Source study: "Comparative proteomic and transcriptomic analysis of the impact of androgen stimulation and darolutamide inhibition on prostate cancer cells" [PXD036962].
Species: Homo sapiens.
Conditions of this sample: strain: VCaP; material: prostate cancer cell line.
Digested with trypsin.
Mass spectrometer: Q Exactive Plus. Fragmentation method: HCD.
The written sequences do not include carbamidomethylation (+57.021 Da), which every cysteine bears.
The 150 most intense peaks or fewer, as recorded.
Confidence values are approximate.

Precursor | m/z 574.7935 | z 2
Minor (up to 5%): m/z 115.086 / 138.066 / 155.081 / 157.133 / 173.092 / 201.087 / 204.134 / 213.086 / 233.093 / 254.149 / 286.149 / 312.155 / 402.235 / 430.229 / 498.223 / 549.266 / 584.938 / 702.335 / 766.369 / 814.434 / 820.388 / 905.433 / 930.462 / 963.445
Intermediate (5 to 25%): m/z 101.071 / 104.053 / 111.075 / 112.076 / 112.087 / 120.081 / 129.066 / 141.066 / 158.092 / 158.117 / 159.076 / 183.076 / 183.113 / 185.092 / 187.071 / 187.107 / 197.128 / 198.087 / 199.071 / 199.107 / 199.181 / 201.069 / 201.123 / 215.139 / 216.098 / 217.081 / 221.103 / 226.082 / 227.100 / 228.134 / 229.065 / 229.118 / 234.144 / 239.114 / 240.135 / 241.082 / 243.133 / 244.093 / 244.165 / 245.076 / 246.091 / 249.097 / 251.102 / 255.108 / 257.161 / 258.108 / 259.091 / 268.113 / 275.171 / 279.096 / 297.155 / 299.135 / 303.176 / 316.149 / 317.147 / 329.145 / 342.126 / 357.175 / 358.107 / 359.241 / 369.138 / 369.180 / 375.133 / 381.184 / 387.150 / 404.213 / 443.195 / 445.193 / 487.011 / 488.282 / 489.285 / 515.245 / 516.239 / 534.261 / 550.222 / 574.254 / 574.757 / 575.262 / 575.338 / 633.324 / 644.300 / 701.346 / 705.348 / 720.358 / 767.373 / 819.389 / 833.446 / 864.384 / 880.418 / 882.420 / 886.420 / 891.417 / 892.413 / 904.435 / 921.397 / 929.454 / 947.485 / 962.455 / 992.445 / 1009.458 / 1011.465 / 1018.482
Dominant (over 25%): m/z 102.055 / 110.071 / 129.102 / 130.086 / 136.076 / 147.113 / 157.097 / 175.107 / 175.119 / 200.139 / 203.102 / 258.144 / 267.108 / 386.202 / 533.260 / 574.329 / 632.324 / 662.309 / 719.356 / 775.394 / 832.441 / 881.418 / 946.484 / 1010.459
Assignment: TTNLSVEEQK
Reliability: high
Mods: none
Intensity explained: 41%
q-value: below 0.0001
From protein: Polypeptide N-acetylgalactosaminyltransferase 3 (GALNT3, Q14435)
Location: 130-139
Species: Homo sapiens
Measured neutral mass: 1147.572 Da
Order not shown by the fragments: none
Fragment assignments: 147.113 y1, 275.171 y2, 404.213 y3, 533.260 y4, 632.324 y5, 719.356 y6, 832.441 y7, 946.484 y8, 203.102 b2, 317.147 b3, 430.229 b4, 129.102 y1-H2O, 130.086 y1-NH3, 257.161 y2-H2O, 258.144 y2-NH3, 386.202 y3-H2O, 515.245 y4-H2O, 701.346 y6-H2O, 702.335 y6-NH3, 814.434 y7-H2O, 929.454 y8-NH3, 185.092 b2-H2O, 299.135 b3-H2O, 175.107 a2, 402.235 a4, 316.149 internal SVE, 369.138 internal EEQ-H2O, 387.150 internal EEQ, 445.193 internal SVEE, 101.071 immonium Q, 102.055 immonium E, 534.261 y4 13C, 633.324 y5 13C, 720.358 y6 13C, 833.446 y7 13C, 930.462 y8-NH3 13C, 947.485 y8 13C